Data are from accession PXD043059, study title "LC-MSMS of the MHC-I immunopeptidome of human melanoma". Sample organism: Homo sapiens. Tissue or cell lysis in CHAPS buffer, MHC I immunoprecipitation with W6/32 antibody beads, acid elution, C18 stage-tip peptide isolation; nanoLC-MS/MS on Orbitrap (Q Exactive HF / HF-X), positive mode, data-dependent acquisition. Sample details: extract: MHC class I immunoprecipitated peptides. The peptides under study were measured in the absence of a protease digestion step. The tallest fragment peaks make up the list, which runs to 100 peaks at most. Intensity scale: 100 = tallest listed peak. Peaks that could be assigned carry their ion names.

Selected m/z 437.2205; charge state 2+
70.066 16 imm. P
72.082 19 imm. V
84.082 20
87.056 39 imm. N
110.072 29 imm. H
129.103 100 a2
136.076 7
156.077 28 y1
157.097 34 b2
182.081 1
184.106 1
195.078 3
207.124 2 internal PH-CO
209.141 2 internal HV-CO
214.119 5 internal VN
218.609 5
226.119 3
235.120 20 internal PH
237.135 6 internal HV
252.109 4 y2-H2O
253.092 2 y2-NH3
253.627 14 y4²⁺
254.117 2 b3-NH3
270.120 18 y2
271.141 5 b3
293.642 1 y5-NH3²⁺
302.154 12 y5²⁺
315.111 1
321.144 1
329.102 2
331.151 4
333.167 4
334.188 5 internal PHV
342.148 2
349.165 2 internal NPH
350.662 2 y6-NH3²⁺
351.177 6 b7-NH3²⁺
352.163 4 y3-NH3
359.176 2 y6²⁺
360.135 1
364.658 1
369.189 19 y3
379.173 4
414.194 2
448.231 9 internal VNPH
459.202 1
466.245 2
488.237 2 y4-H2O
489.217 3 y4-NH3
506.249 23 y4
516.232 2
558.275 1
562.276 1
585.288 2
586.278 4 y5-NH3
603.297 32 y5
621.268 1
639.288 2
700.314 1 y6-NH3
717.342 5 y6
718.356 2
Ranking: {"GVNPHVNH": "99%"}
Chemical formula: C37H56N14O11; Mass error: +1.3 ppm; Share of listed intensity explained: 86%; Source protein: Plastin-3 (PLS3, P13797); Position in protein: 411-418; Precursor neutral mass: 872.426 Da; Order not shown by the fragments: G1-V2